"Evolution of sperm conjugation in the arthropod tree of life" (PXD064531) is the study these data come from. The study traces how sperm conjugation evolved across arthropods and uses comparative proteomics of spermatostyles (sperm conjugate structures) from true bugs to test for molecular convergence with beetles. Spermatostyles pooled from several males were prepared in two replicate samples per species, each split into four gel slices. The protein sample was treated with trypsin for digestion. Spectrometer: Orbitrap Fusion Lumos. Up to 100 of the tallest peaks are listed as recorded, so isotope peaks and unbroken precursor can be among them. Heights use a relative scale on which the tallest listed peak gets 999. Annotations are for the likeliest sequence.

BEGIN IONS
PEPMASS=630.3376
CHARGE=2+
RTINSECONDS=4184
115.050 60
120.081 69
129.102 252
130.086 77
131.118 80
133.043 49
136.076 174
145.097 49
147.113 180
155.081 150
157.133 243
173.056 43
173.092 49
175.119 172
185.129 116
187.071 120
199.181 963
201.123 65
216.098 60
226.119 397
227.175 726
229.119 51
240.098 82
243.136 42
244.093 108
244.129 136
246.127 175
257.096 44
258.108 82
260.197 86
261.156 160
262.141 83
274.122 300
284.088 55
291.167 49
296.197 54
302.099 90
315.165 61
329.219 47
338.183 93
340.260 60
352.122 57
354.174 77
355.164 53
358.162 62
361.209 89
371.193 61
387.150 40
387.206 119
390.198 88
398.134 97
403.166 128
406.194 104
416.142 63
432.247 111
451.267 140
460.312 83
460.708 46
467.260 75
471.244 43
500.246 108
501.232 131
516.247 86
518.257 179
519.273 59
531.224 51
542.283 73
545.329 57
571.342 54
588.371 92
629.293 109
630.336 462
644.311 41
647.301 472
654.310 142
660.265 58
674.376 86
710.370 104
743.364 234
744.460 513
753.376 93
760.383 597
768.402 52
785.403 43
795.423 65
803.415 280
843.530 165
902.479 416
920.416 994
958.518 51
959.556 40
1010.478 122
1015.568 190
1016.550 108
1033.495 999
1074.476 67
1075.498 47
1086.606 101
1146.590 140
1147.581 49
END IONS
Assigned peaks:
m/z 147.113: y1+ +K
m/z 261.156: y2+ +N
m/z 390.198: y3+ +E
m/z 518.257: y4+ +Q
m/z 647.301: y5+ +E
m/z 760.383: y6+ +I
m/z 920.416: y7+ +C[Carbamidomethyl]
m/z 460.708: y7++
m/z 1033.495: y8+ +L
m/z 1146.590: y9+ +L
m/z 227.175: b2+ +LL
m/z 340.260: b3+ +L
m/z 129.102: y1-H2O+
m/z 130.086: y1-NH3+
m/z 244.129: y2-NH3+
m/z 500.246: y4-H2O+
m/z 501.232: y4-NH3+
m/z 743.364: y6-NH3+
m/z 199.181: a2+
m/z 630.336: prec++
m/z 216.098: internal EN-CO
m/z 240.098: internal EQ-H2O
m/z 243.136: internal IE
m/z 244.093: internal EN
m/z 246.127: internal LC[Carbamidomethyl]-CO
m/z 258.108: internal EQ
m/z 274.122: internal LC[Carbamidomethyl]
m/z 371.193: internal IEQ
m/z 387.150: internal EQE
m/z 387.206: internal LLC[Carbamidomethyl]
m/z 403.166: internal C[Carbamidomethyl]IE
m/z 516.247: internal LC[Carbamidomethyl]IE
m/z 531.224: internal C[Carbamidomethyl]IEQ
m/z 133.043: imm. C(cam)
Leading candidate: LLLC[Carbamidomethyl]IEQENK
Chance of being right: 0.99
Lower-ranked matches: n/a
Modifications: carbamidomethylation on C4; Molecular formula: C54H94N14O18S; Explained intensity: 55%; Bonds covered: 9 of 9; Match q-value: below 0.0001; Protein: Coiled-coil domain-containing protein 40 (g.30339, A0A1B6F188); Residues: 441-450
Looks chimeric with: ATAIVEEIAVDK, 2+, precursor 629.85. Ions: b2+ 173.092, y2+ 262.141, y3+ 361.209, y4+ 432.247, y5+ 545.329, y6+ 674.376, y7+ 803.415, y8+ 902.479, y9+ 1015.568, y10+ 1086.606